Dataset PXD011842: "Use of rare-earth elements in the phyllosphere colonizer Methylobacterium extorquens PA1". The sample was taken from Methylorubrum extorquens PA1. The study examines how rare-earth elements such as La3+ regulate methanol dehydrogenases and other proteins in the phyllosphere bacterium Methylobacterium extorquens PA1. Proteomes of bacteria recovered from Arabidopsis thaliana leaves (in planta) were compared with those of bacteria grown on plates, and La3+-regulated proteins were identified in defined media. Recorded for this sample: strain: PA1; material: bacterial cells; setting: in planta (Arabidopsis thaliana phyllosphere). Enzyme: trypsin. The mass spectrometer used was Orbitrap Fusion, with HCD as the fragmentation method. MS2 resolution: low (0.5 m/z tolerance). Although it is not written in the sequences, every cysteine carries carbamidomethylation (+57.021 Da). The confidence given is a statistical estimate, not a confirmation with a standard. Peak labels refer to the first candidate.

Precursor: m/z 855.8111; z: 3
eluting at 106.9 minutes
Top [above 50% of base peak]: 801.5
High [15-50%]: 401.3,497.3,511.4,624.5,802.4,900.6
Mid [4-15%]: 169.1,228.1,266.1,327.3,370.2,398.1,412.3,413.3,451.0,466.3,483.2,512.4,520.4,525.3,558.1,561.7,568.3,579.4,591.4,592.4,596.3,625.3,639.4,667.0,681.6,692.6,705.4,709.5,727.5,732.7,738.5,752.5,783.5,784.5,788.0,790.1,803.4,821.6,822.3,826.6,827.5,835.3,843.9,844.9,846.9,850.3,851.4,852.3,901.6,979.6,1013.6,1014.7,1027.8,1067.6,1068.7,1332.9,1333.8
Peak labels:
520.4 y4
591.4 y5 +A
801.5 y7 +PI
401.3 y7++
900.6 y8 +V
451.0 y8++
1013.6 y9 +I
228.1 b3 +AGV
327.3 b4 +V
398.1 b5 +A
511.4 b6 +L
624.5 b7 +I
681.6 b8 +G
738.5 b9 +G
1067.6 b12 +LDT
783.5 y7-H2O
784.5 y7-NH3
1332.9 b15-H2O
667.0 b15-H2O++
732.7 b16-H2O++
512.4 b6 iso1
592.4 y5 iso1
625.3 b7 iso1
802.4 y7 iso1
901.6 y8 iso1
1014.7 y9 iso1
1068.7 b12 iso1
Proposed peptide: AGVVALIGGLDTPVSMAIVPIANQMK
Assignment confidence: 0.99
Mods: none
Elemental formula: C114H197N29O33S2
Backbone bonds with an ion: 13 of 25
Observed mass: 2564.411 Da